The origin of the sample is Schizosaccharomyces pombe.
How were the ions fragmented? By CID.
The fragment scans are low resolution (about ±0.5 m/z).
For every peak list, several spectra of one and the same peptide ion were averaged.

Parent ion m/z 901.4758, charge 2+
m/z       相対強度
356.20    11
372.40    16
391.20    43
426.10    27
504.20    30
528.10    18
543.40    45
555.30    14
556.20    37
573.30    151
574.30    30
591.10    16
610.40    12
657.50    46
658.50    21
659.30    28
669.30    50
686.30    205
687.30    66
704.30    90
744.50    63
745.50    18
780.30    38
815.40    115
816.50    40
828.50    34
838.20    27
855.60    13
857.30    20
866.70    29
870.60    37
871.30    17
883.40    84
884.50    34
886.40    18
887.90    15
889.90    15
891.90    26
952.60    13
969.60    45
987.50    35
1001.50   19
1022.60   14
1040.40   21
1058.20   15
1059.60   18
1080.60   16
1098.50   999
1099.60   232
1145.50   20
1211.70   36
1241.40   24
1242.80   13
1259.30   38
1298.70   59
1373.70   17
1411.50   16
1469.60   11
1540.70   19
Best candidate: NEFLSIPSVASNPLASR
Conf.: 0.99
Monoisotopic mass: 1800.9370 Da
Intensity explained: 72%
From protein: Calcineurin subunit B (cnb1, Q9UU93)
Protein positions: 44-60
Taxon: Schizosaccharomyces pombe
Annotation:
  543.40 y5
  657.50 y6
  744.50 y7
  815.40 y8
  1098.50 y11
  1211.70 y12
  1298.70 y13
  391.20 b3
  504.20 b4
  704.30 b6
  987.50 b9
  1145.50 b11
  573.30 b5-18
  686.30 b6-18
  870.60 b8-18
  969.60 b9-18
  1040.40 b10-18
  658.50 y6 M+1
  745.50 y7 M+1
  816.50 y8 M+1
  1099.60 y11 M+1